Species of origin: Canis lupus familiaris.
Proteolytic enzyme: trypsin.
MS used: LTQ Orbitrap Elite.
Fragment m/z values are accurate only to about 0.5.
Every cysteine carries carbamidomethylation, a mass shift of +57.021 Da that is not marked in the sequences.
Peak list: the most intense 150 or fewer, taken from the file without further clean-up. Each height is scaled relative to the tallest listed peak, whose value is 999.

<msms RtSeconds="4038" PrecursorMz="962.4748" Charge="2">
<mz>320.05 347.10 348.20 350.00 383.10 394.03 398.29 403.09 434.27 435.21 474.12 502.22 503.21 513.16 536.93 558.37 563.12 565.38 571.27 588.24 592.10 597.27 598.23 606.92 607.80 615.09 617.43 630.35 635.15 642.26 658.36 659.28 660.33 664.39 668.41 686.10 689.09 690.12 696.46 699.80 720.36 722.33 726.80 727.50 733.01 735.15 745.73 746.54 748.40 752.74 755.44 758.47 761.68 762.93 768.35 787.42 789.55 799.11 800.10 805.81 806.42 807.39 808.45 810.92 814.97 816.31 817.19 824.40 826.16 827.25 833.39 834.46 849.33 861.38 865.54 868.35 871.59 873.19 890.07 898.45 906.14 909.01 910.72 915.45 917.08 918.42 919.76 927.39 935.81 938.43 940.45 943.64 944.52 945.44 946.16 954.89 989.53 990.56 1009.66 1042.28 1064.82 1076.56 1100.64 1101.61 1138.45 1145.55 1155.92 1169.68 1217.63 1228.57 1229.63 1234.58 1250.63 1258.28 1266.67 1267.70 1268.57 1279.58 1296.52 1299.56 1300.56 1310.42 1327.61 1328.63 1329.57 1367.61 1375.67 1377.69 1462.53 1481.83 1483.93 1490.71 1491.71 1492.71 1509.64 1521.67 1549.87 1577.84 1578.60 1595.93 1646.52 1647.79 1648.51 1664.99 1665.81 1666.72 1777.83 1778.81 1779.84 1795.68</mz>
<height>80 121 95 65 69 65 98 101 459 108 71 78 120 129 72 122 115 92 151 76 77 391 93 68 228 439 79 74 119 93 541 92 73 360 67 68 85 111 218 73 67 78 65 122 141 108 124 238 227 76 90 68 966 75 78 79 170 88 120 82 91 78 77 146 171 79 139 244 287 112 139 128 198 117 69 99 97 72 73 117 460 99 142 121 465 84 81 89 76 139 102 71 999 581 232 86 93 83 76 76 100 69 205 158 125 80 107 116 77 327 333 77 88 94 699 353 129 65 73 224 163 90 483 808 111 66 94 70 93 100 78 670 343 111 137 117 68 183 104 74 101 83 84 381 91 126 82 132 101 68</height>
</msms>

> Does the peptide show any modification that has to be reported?
No, there is none to report.

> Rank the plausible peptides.
ICEVRPCGQQVYSSLK
Probability: 0.99

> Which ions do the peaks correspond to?
347.10  y_3
434.27  y_4
597.27  y_5
696.46  y_6
824.40  y_7
1009.66  y_9
1169.68  y_10
1266.67  y_11
1521.67  y_13
761.68  y_13^2
826.16  y_14^2
906.14  y_15^2
403.09  b_3
502.22  b_4
658.36  b_5
755.44  b_6
915.45  b_7
1100.64  b_9
1228.57  b_10
615.09  b_10^2
1327.61  b_11
664.39  b_11^2
1490.71  b_12
1577.84  b_13
1777.83  b_15
806.42  y_7-H2O
898.45  b_7-NH3
1647.79  b_14-NH3
630.35  a_5
435.21  y_4 iso1
598.23  y_5 iso1
659.28  b_5 iso1
1101.61  b_9 iso1
1267.70  y_11 iso1
1491.71  b_12 iso1

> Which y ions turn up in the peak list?
y3, y4, y5, y6, y7, y9, y10, y11, y13, y14 and y15.

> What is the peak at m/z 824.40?
m/z 824.40: y_7, the last 7 residues (QVYSSLK), charge 1+.

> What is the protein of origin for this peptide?
CCN family member 1 (CCN1, A0A8C0NHR9), residues 266 to 281.

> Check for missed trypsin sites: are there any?
There are none.